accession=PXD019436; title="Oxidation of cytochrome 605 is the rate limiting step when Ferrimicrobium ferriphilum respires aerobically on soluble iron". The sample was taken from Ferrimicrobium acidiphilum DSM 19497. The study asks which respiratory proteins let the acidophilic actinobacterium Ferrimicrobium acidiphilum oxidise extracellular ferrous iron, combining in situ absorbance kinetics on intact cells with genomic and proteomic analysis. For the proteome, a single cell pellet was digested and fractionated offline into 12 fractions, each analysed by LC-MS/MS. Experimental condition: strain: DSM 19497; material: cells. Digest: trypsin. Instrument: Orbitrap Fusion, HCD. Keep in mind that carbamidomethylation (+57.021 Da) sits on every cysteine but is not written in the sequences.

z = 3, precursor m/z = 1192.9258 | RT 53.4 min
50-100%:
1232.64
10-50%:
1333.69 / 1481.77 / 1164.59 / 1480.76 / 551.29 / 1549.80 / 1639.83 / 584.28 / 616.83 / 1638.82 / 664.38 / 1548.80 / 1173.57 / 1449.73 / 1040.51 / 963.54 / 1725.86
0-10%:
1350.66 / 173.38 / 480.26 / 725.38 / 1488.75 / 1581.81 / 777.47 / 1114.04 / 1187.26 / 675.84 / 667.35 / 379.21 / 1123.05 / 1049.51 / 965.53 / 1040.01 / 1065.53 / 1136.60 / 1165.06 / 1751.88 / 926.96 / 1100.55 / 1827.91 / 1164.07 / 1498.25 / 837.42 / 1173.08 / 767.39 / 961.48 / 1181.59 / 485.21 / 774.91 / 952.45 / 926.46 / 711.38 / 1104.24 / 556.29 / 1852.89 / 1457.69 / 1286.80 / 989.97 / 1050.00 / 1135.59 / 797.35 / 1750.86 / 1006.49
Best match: SYPHVPGVDLVGEVVSDTSGTFTPGDWIIATGFR, 99%
PTMs: none
Molecular formula: C163H242N40O51
Calculated mass: 3575.7573 Da
Explained intensity: 82%
Bond coverage: 23 of 33
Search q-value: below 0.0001
From protein: Acrylyl-CoA reductase AcuI (acuI, A0A0D8FSF4)
Species: Ferrimicrobium acidiphilum
Matched peaks:
| m/z | ion |
|---|---|
| 379.21 | y3 |
| 480.26 | y4 |
| 485.21 | b4 |
| 551.29 | y5 |
| 556.29 | a5 |
| 584.28 | b5 |
| 616.83 | y11++ |
| 664.38 | y6 |
| 667.35 | y12++ |
| 675.84 | b13++ |
| 725.38 | b14++ |
| 774.91 | b15++ |
| 777.47 | y7 |
| 837.42 | b8 |
| 926.46 | b18++ |
| 926.96 | b18++ M+1 |
| 952.45 | b9 |
| 963.54 | y8 |
| 1006.49 | y19-NH3++ |
| 1040.01 | b21-H2O++ |
| 1040.51 | b21-H2O++ M+1 |
| 1065.53 | b10 |
| 1114.04 | y21++ |
| 1135.59 | y10 |
| 1164.07 | b23-H2O++ |
| 1164.59 | b11 |
| 1173.08 | b23++ |
| 1187.26 | precursor-NH3+++ |
| 1232.64 | y11 |
| 1333.69 | y12 |
| 1350.66 | b13 |
| 1449.73 | b14 |
| 1480.76 | y13 |
| 1481.77 | y13 M+1 |
| 1488.75 | y29-NH3++ |
| 1548.80 | b15 |
| 1549.80 | b15 M+1 |
| 1581.81 | y14 |
| 1638.82 | y15 |
| 1639.83 | y15 M+1 |
| 1725.86 | y16 |
| 1750.86 | b17 |